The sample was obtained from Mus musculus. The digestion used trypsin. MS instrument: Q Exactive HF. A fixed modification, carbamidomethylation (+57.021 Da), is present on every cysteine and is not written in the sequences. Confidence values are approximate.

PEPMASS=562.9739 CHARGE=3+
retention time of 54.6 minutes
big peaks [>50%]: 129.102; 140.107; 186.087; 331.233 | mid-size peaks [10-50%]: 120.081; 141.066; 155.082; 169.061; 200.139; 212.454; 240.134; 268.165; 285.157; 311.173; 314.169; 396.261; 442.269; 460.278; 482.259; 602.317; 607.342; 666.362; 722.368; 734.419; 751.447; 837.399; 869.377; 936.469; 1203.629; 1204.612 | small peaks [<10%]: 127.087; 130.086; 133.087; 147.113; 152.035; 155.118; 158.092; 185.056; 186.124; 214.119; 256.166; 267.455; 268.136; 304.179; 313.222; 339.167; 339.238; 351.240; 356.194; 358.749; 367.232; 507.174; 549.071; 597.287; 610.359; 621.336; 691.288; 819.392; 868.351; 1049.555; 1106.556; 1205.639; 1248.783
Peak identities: 147.113 y1, 331.233 y2, 460.278 y3, 607.342 y4, 304.179 y4^2+, 722.368 y5, 837.399 y6, 936.469 y7, 1049.555 y8, 1203.629 y10, 602.317 y10^2+, 666.362 y11^2+, 186.087 b2, 285.157 b3, 356.194 b4, 751.447 b8, 129.102 y1-H2O, 130.086 y1-NH3, 313.222 y2-H2O, 442.269 y3-H2O, 819.392 y6-H2O, 169.061 b2-NH3, 339.167 b4-NH3, 621.336 b7-NH3, 311.173 b7-NH3^2+, 734.419 b8-NH3, 158.092 a2, 127.087 internal PG-CO, 155.082 internal PG, 186.124 internal NV-CO, 200.139 internal AK, 214.119 internal NV, 268.165 internal PGL, 314.169 internal EK[Propionyl], 367.232 internal PGLV, 396.261 internal VAKP, 482.259 internal PGLVD, 507.174 internal DDFE, 597.287 internal PGLVDD, 120.081 immonium F
Proposed sequence: ANVAKPGLVDDFEK[Propionyl]K
Conf.: strong
PTMs: propionylation on K14; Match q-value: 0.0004; Protein: ATP synthase peripheral stalk subunit d, mitochondrial (Atp5pd, Q9DCX2); Location: 59-73; Observed mass: 1685.900 Da; Stretches of unproven order: A1-N2, P6-G7